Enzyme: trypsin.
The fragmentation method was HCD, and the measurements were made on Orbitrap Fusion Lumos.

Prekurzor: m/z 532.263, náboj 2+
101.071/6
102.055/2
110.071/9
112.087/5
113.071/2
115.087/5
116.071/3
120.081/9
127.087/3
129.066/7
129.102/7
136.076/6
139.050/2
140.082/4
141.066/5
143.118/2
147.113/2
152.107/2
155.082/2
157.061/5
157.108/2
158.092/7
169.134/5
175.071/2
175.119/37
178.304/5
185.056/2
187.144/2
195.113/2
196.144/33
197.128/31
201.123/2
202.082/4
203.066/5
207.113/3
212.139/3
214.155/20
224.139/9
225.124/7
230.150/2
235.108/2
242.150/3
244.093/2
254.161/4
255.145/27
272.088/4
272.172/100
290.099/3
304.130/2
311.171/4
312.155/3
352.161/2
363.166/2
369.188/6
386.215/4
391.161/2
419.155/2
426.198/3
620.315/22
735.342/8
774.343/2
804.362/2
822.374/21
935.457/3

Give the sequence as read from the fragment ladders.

Given a precursor m/z of 532.263 and a charge of 2+, the neutral mass equals 1062.511 Da.

y ladder as read from the C-terminus, with water plus a proton (19.018) as the base:
y1 175.119: +156.101 = R
y2 272.172: +97.053 = P
y3 386.215: +114.043 = N
y5 620.315: +234.100 = tentatively A + Y, or F + S, or H + P, order unknown
y6 735.342: +115.027 = tentatively D
y7 822.374: +87.032 = S
y8 935.457: +113.083 = L/I
From the last y ion to the intact peptide (MH+): 128.06 = Q

Putting the steps together: QLS[115.027][234.100]NPR. This is not a full sequence. L is written for L/I.

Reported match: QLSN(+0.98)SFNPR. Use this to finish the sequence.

N(+0.98) accounts for the 115.027 gap (calc. 115.027).
SF accounts for the 234.100 gap (calc. 234.100).
Its calculated mass is 1062.509 Da, and the precursor gives 1062.511.

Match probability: 99%
Ion assignments: 272.172 (y2), 175.119 (y1), 255.145 (y2-NH3), 620.315 (y5), 822.374 (y7), 214.155 (a2), 224.139 (b2-H2O), 120.081 (imm F), 735.342 (y6), 225.124 (b2-NH3), 158.092 (y1-NH3), 369.188 (y3-NH3), 101.071 (a1), 203.066 (int(SN(+0.98))), 112.087 (imm R-NH3), 272.088 (int(SN(+0.98)S-H2O)), 386.215 (y3), 254.161 (y2-H2O), 311.171 (b3-H2O), 935.457 (y8), 207.113 (int(SF-CO)), 312.155 (b3-NH3), 426.198 (b4-H2O), 242.150 (b2), 290.099 (int(SN(+0.98)S)), 774.343 (b7-H2O), 804.362 (y7-H2O), 175.071 (int(SN(+0.98)-CO)), 201.123 (int(LS)), 235.108 (int(SF)), 185.056 (int(SN(+0.98)-H2O)), 157.108 (y1-H2O)